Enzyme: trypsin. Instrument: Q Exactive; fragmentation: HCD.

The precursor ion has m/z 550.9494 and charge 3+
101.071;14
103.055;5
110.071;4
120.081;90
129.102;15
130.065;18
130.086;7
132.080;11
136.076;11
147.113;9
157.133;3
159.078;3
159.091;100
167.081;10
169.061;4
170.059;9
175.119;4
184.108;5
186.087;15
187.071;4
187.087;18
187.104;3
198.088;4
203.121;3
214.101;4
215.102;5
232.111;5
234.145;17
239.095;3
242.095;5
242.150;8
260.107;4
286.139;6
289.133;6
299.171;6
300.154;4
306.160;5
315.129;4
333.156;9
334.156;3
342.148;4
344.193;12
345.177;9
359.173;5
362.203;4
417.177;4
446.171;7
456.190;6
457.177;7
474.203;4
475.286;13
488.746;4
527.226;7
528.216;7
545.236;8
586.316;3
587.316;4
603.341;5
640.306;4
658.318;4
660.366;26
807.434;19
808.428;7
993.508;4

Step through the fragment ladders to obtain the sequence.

Charge 3+ and m/z 550.9494 put the neutral mass of the precursor at 1649.826 Da.

y series, C-terminal end first, starting from the mass of water plus a proton (19.018):
y1 147.113: +128.095 = K
y2 234.145: +87.032 = S
y3 362.203: +128.058 = Q
y4 475.286: +113.083 = L/I
y5 603.341: +128.055 = Q
y6 660.366: +57.025 = G
y7 807.434: +147.068 = F
y8 993.508: +186.074 = W
From the last y ion to the whole peptide (MH+): 657.33 = an unassigned stretch

Reading from the N-terminal end, the b series starts at a proton (1.007):
b2 260.107: +259.100 = a gap that fits C(+57.02) + V, or M + Q (order open)
b3 359.173: +99.066 = V
b4 474.203: +115.030 = D
b5 545.236: +71.033 = A
b6 658.318: +113.082 = L/I

Sequence with mass gaps: <259.100>VDALWFGQLQSK. I and L are not distinguished.

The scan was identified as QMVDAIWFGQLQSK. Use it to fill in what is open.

QM accounts for the 259.100 gap (calc. 259.099).
Its calculated mass is 1649.824 Da, and the precursor gives 1649.826.

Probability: 0.99
Marked peaks: 101.071 a1, 120.081 imm. F, 129.102 y1-H2O, 130.086 y1-NH3, 147.113 y1, 159.091 imm. W, 186.087 GQ internal, 187.071 DA internal, 215.102 VD internal, 232.111 a2, 234.145 y2, 242.095 b2-H2O, 242.150 QL internal, 260.107 b2, 286.139 VDA internal, 299.171 GQL internal, 300.154 DAI internal, 306.160 WF-CO internal, 333.156 FGQ internal, 334.156 WF internal, 342.148 b3-NH3, 344.193 y3-H2O, 345.177 y3-NH3, 359.173 b3, 362.203 y3, 417.177 MVDA internal, 456.190 b4-H2O, 457.177 b4-NH3, 474.203 b4, 475.286 y4, 488.746 y8-NH3²⁺, 527.226 b5-H2O, 528.216 b5-NH3, 545.236 b5, 586.316 y5-NH3, 603.341 y5, 640.306 b6-H2O, 658.318 b6, 660.366 y6, 807.434 y7, 993.508 y8